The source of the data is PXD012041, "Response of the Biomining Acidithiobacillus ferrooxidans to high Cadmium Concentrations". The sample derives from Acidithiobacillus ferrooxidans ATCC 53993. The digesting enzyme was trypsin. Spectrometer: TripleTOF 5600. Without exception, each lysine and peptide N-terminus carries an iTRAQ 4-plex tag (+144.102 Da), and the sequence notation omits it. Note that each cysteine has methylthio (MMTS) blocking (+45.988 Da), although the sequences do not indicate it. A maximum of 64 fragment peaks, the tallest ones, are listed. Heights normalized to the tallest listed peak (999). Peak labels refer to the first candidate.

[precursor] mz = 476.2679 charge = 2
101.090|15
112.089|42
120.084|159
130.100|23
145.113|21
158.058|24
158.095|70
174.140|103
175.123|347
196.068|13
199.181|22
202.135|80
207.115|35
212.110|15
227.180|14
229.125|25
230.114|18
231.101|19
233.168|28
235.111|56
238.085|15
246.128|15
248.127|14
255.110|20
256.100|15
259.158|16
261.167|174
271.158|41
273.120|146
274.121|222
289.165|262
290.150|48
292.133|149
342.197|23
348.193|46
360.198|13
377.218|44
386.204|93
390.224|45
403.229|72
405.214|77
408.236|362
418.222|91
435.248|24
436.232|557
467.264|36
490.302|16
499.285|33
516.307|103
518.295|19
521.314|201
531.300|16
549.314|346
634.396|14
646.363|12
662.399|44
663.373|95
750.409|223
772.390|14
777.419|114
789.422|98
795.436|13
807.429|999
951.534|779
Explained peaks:
951.534,precursor
436.232,b3
408.236,a3
549.314,b4
289.165,b2
750.409,y6
261.167,a2
273.120,y2-NH3
777.419,b6
516.307,y4
663.373,y5
386.204,y3-NH3
418.222,b3-H2O
202.135,b1
403.229,y3
158.095,y1-NH3
290.150,y2
348.193,SFL internal
662.399,b5
467.264,precursor-H2O 2+
499.285,y4-NH3
531.300,b4-H2O
646.363,y5-NH3
Sequences that fit:
* GSFLIDR - 0.99
Mods: only the fixed ones
Molecular formula: C40[13C]3H70N11[15N]O12
Explained intensity: 55%
Backbone bonds with an ion: 6 of 6
Observed mass: 950.521 Da
Residues whose order the peaks leave open: none